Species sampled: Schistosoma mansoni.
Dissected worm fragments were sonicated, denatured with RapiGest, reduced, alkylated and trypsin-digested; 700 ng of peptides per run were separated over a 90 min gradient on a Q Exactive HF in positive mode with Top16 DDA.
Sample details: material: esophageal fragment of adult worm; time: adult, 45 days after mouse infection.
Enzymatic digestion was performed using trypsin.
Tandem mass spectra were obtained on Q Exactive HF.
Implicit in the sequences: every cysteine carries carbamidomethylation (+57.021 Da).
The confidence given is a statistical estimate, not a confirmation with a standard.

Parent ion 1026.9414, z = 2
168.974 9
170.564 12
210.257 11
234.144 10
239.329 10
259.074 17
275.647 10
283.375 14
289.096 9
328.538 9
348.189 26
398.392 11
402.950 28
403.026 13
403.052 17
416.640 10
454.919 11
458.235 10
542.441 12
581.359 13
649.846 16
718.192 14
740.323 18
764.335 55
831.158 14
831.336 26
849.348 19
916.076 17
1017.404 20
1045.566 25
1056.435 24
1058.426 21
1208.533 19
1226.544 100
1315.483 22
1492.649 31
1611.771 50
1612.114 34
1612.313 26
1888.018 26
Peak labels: 234.144 y2 +SK, 348.189 y3 +N, 764.335 y6 +CQQ, 1056.435 y8 +YE, 1226.544 y10 +GL, 1492.649 y12 +HE, 458.235 y4-H2O, 1208.533 y10-H2O, 259.074 b2-H2O
Hits:
* EM(ox)GNIHEGLYECQQNSK [good, 90%]
Chemical formula: C83H129N25O32S2 | Calculated monoisotopic mass: 2051.8677 Da | Precursor error: +0.3 ppm | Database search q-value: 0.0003 | Neutral mass: 2051.868 Da